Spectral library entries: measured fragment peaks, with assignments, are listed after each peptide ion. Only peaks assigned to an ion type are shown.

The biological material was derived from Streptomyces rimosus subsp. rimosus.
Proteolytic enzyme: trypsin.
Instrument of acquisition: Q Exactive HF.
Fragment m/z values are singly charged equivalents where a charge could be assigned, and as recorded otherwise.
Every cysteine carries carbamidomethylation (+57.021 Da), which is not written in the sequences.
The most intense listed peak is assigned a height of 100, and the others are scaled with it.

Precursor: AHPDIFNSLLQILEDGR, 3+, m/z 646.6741
158.093=6% y1-NH3
173.129=4% int SL-CO
175.119=11% y1
181.109=5% a2
191.091=4% b2-H2O
199.181=7% int LL-CO
201.123=4% int SL
209.104=34% b2
213.088=9% int PD
214.155=5% int LQ-CO
225.122=3% int LE-H2O
227.176=6% int LL
232.141=72% y2
242.150=23% int LQ
243.134=3% int LE
262.119=5% int FN
326.172=12% int PDI
330.139=6% y3-NH3
347.168=24% y3
355.234=5% int LLQ
421.184=8% b4
458.199=4% y4-H2O
473.240=6% int PDIF
476.211=43% y4
506.276=4% a5
534.268=27% b5
572.270=4% y5-NH3
589.296=100% y5
674.318=10% int PDIFNS
681.336=27% b6
685.354=3% y6-NH3
702.379=88% y6
795.381=36% b7
812.427=24% y7-H2O
813.413=37% y7-NH3
830.437=83% y7
854.422=3% a8
864.401=87% b8-H2O
882.412=80% b8
943.523=62% y8
967.502=13% a9
977.483=41% b9-H2O
995.497=46% b9
1056.610=5% y9
1080.587=3% a10
1108.578=18% b10
1236.642=14% b11
Confidence: 99%

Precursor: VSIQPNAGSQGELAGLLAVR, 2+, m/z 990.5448
173.129=3% int SI-CO
175.119=6% y1
187.108=4% b2
201.124=4% int SI
212.103=4% int PN
226.119=4% int QP
242.151=8% int IQ
274.188=2% y2
282.182=11% b3-H2O
283.141=3% int PNA
329.183=4% int SIQ
345.225=4% y3
428.254=3% b4
458.309=3% y4
628.417=7% y6
699.453=6% y7
812.536=6% y8
998.602=12% y10
1126.662=6% y11
1213.696=7% y12
1270.714=21% y13
1341.753=9% y14
1455.799=4% y15
1534.831=4% y16-H2O
1552.846=100% y16
1662.892=11% y17-H2O
Confidence: 99%

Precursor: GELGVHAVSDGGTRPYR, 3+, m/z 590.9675
143.118=4% int LG-CO
159.077=10% a2
171.113=4% int LG
175.119=14% y1
181.109=3% int HA-CO
187.072=15% b2
209.104=11% int HA
237.135=3% int VH
240.136=4% int AVS-H2O
258.143=4% int AVS
294.157=5% int GVH
300.156=5% b3
308.173=4% int VHA
357.177=13% b4
365.193=4% int GVHA
407.240=3% int LGVH
435.235=11% y3
565.310=3% a6
584.968=3% parent-H2O+++
593.306=6% b6
664.343=4% b7
789.401=4% y7-NH3
806.428=93% y7
965.467=6% b10
991.464=7% y9-NH3
1008.487=16% y9
1090.530=3% y10-NH3
1107.558=35% y10
1161.564=4% y11-NH3
1298.634=17% y12-NH3
1315.652=100% y12
1414.723=9% y13
1454.715=4% y14-NH3
1471.743=52% y14
1567.797=3% y15-NH3
1584.827=15% y15
Confidence: 99%

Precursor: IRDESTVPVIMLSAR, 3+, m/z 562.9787
158.092=15% y1-NH3
175.120=100% y1
446.275=26% y4
577.315=46% y5
684.338=19% b6-H2O
690.401=73% y6
702.342=38% b6
789.465=16% y7
801.416=53% b7
886.524=49% y8
Confidence: 99%

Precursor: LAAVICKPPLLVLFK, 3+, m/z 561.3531
120.080=60% F immonium
129.103=55% y1-H2O
130.086=9% y1-NH3
133.042=8% C(cam) immonium
147.111=20% y1
157.134=43% a2
185.129=66% b2
242.148=17% int AAV
256.163=19% b3
294.181=12% y2
407.264=8% y3
421.282=9% int PPLL
463.808=14% y8++
520.348=17% int PPLLV
633.430=14% int PPLLVL
829.545=12% y7
926.609=100% y8
Confidence: 98%